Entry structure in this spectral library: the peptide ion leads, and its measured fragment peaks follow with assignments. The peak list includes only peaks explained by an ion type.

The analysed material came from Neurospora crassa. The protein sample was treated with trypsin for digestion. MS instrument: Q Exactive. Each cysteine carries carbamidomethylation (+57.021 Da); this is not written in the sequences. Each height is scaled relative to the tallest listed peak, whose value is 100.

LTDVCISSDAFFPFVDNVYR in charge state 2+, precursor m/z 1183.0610
120.0810; 7 [imm(F)] | 133.0440; 18 [imm(C(cam))] | 136.0760; 6 [imm(Y)] | 175.1190; 23 [y_1] | 187.1080; 18 [internal-DV-CO] | 187.1440; 8 [a_2] | 197.1290; 12 [b_2-H2O] | 215.1040; 6 [internal-DV]
215.1390; 16 [b_2] | 217.0820; 7 [internal-TD] | 245.1280; 5 [internal-FP] | 246.1280; 36 [internal-CI-CO] | 260.1070; 17 [internal-VC] | 274.1230; 28 [internal-CI] | 288.1580; 4 [internal-ISS] | 312.1560; 38 [b_3-H2O]
316.1510; 11 [internal-TDV] | 321.1560; 7 [y_2-NH3] | 330.1670; 54 [b_3] | 338.1820; 11 [y_2] | 343.1460; 7 [internal-CIS-H2O] | 344.1980; 4 [internal-PFV] | 361.1570; 10 [internal-CIS] | 373.1910; 6 [internal-VCI]
375.1330; 17 [internal-DVC] | 401.2410; 25 [a_4] | 429.2370; 18 [b_4] | 437.2520; 4 [y_3] | 459.2260; 5 [internal-PFVD] | 476.1820; 12 [internal-TDVC] | 534.2700; 8 [y_4-NH3] | 551.2950; 68 [y_4]
561.2720; 8 [a_5] | 571.2540; 7 [b_5-H2O] | 589.2660; 14 [b_5] | 666.3220; 25 [y_5] | 672.3410; 4 [internal-PFVDNV] | 684.3400; 5 [b_6-H2O] | 702.3480; 5 [b_6] | 765.3910; 9 [y_6]
912.4590; 6 [y_7] | 992.4910; 6 [y_8-NH3] | 1009.5130; 100 [y_8] | 1156.5830; 39 [y_9] | 1303.6500; 18 [y_10] | 1374.6870; 20 [y_11] | 1489.7240; 7 [y_12] | 1576.7450; 8 [y_13]
1663.7780; 17 [y_14]
Probability: 99%